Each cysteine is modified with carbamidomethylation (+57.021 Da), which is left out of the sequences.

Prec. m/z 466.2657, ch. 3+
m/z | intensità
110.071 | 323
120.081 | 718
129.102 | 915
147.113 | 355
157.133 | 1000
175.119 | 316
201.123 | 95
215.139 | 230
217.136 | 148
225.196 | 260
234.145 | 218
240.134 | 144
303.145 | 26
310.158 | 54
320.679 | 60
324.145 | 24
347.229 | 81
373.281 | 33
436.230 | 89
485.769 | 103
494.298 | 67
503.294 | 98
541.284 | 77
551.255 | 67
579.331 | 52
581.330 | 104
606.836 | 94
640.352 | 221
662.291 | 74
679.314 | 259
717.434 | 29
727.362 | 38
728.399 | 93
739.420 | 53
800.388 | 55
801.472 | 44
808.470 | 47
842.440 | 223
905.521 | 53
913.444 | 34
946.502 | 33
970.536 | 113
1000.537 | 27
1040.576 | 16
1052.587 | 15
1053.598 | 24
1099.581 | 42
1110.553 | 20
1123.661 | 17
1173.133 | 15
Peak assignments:
- 147.113: y1 +K
- 234.145: y2 +S
- 347.229: y3 +L
- 494.298: y4 +F
- 581.330: y5 +S
- 728.399: y6 +F
- 842.440: y7 +N
- 970.536: y8 +K
- 485.769: y8++
- 1099.581: y9 +E
- 606.836: y10++ +L
- 129.102: y1-H2O
- 541.284: y9-H2O++
- 157.133: a2
- 201.123: int. LS
- 120.081: imm. F
Match: AILEKNFSFLSK
Assignment confidence: almost certain, 99%
Molecular formula: C66H105N15O18 | Monoisotopic mass: 1395.7762 Da | Mass error: -0.7 ppm | Matched intensity: 59% | Backbone bonds with an ion: 10 of 11 | Neutral mass: 1395.775 Da | Order not fixed by the main ion series: A1-I2

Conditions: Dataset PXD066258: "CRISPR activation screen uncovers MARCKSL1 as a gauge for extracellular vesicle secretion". Taxonomy: Homo sapiens. Digestion enzyme: trypsin. The fragmentation method was HCD.